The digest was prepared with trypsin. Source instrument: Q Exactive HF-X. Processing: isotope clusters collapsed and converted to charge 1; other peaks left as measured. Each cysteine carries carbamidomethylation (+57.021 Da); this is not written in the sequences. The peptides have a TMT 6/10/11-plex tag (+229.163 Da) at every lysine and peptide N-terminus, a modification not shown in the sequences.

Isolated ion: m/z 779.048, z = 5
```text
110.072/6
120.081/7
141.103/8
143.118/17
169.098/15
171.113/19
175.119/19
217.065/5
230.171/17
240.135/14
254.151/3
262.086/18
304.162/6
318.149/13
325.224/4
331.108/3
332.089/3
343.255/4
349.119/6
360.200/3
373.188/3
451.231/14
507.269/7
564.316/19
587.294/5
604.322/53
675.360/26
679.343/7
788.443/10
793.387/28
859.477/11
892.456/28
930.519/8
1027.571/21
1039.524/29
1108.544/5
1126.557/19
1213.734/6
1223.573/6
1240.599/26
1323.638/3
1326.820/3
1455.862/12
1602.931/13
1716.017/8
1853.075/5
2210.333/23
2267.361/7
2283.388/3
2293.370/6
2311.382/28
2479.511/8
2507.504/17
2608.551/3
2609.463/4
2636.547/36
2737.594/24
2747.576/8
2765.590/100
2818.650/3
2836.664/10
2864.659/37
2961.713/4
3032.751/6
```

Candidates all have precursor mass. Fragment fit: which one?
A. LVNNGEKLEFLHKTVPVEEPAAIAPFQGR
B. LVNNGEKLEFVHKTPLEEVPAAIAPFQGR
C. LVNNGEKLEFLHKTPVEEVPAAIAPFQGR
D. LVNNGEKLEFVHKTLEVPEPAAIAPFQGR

C
Compare the matched b and y ions: 22 for A, 20 for B, 24 for C and 17 for D.

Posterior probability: 0.99
Explained peaks: 110.072 = imm. H | 120.081 = imm. F | 141.103 = internal-PA-CO | 169.098 = internal-PA | 175.119 = y1+ | 230.171 = tag ion | 240.135 = internal-PAA | 343.255 = b1+ | 360.200 = y3+ | 373.188 = internal-PFQ | 507.269 = y4+ | 587.294 = y5-NH3+ | 604.322 = y5+ | 675.360 = y6+ | 788.443 = y7+ | 859.477 = y8+ | 930.519 = y9+ | 1027.571 = y10+ | 1213.734 = b7+ | 1326.820 = b8+ | 1455.862 = b9+ | 1602.931 = b10+ | 1716.017 = b11+ | 1853.075 = b12+ | 2210.333 = b13+ | 2283.388 = a14+ | 2293.370 = b14-H2O+ | 2311.382 = b14+ | 2479.511 = a16+ | 2507.504 = b16+ | 2608.551 = a17+ | 2636.547 = b17+ | 2737.594 = a18+ | 2747.576 = b18-H2O+ | 2765.590 = b18+ | 2836.664 = a19+ | 2864.659 = b19+ | 2961.713 = b20+ | 3032.751 = b21+